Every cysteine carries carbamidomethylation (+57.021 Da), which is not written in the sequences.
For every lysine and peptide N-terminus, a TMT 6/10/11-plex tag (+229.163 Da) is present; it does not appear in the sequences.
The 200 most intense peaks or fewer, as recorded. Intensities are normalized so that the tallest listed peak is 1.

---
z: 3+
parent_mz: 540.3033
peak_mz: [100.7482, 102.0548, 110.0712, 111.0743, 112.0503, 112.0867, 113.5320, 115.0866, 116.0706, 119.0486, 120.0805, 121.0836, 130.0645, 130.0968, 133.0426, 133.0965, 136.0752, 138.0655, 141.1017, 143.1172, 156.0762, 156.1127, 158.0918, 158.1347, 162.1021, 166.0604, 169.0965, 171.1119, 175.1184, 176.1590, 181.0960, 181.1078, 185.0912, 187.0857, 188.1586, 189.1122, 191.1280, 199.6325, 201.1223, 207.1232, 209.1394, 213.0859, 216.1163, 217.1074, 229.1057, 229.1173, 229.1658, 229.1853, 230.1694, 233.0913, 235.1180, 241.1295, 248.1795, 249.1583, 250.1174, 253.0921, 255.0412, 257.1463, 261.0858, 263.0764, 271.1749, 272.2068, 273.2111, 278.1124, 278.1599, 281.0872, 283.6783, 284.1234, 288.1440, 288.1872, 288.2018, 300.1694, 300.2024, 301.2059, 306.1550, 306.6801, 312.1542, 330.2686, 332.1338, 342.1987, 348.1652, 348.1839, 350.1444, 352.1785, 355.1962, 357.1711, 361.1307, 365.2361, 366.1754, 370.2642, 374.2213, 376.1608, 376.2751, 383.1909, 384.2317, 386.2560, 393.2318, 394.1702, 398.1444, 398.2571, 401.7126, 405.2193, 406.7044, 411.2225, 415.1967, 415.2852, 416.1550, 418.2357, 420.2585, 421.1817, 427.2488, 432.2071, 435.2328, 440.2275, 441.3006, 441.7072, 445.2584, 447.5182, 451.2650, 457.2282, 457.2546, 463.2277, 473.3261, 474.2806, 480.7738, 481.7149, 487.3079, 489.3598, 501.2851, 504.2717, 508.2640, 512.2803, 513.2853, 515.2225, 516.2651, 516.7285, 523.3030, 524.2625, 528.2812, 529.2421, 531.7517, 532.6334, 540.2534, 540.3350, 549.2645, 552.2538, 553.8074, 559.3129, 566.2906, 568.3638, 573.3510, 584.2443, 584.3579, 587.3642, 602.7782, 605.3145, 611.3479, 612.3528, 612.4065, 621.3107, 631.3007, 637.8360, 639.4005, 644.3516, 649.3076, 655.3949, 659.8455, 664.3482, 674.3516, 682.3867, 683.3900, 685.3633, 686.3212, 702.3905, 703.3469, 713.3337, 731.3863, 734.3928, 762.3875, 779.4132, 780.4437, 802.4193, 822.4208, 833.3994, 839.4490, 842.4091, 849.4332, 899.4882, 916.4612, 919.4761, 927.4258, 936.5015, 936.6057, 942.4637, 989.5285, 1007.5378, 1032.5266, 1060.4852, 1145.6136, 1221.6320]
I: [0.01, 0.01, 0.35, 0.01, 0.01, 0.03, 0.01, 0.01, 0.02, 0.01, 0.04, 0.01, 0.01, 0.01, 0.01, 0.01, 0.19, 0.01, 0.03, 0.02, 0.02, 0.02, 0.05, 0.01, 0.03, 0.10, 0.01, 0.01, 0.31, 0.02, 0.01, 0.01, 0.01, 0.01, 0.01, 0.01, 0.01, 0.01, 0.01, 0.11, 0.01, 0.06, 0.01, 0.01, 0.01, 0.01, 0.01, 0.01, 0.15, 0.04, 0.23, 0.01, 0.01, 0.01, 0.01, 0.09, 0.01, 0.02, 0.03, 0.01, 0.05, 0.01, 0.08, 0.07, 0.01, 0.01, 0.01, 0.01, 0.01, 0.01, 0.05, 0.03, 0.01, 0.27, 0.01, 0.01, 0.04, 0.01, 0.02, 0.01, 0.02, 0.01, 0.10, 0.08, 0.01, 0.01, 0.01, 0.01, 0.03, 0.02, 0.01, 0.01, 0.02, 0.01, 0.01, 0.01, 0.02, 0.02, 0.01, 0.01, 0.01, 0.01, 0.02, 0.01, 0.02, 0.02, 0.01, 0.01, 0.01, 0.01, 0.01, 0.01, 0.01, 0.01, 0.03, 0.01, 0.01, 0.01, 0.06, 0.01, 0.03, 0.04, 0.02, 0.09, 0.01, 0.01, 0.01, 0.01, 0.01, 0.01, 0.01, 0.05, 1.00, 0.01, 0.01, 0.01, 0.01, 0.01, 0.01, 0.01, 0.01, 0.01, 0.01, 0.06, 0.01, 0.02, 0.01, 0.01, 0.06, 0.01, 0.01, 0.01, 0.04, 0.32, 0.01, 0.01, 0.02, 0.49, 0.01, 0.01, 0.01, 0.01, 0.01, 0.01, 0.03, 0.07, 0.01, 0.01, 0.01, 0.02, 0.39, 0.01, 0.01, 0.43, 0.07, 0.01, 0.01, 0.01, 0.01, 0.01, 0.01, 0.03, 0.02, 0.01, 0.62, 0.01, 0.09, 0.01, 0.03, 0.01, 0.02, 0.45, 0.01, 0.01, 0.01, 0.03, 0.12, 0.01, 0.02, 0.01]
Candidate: APDVAPHDIWIR [confident, 99%]
Formula: C72[13C]4H116N19[15N]O19
Matched intensity: 76%
Bonds covered: 11 of 11
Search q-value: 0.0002
Source protein: 1-phosphatidylinositol 4-kinase (NEMVEDRAFT_v1g165173, A7S165)
Location: 868-879
Species: Nematostella vectensis
Neutral mass: 1617.888 Da
Residues the ladder does not order: none
Explained peaks: 513.2853 = b3; 839.4490 = y6; 612.3528 = b4; 936.5015 = y7; 702.3905 = y5; 683.3900 = b5; 110.0712 = immonium H; 587.3642 = y4; 175.1184 = y1; 301.2059 = b1; 235.1180 = int PH; 230.1694 = whole tag; 1032.5266 = b8; 207.1232 = int PH-28; 350.1444 = int PHD; 253.0921 = int HD; 474.2806 = y3; 273.2111 = a1; 655.3949 = a5; 213.0859 = int PD; 271.1749 = y2-17; 288.2018 = y2; 158.0918 = y1-17; 312.1542 = int PDV; 584.3579 = a4; 463.2277 = int PHDI; 1007.5378 = y8; 457.2546 = y3-17; 300.1694 = int IW; 366.1754 = int HDI; 141.1017 = int AP-28; 649.3076 = int PHDIW; 112.0867 = immonium R-17; 415.1967 = int DIW; 552.2538 = int HDIW; 1145.6136 = b9; 370.2642 = a2; 822.4208 = y6-17; 143.1172 = int VA-28; 919.4761 = y7-17; 169.0965 = int AP; 899.4882 = b7-18; 685.3633 = y5-17; 383.1909 = int PDVA; 762.3875 = int PHDIWI; 111.0743 = immonium H M+1; 659.8455 = y11^2+; 171.1119 = int VA; 201.1223 = int DI-28; 411.2225 = y6-18^2+; 185.0912 = int PD-28; 553.8074 = y9^2+; 780.4437 = b6; 306.1550 = int APH; 421.1817 = int APHD; 229.1173 = int DI; 504.2717 = y8^2+; 398.2571 = b2; 528.2812 = int DIWI; 1221.6320 = y10; 989.5285 = y8-18

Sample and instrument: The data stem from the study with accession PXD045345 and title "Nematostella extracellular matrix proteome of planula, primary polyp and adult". The sample derives from Nematostella vectensis. Sample conditions: material: decellularized mesoglea (extracellular matrix). The proteins underwent trypsin digestion. The instrument used was Q Exactive.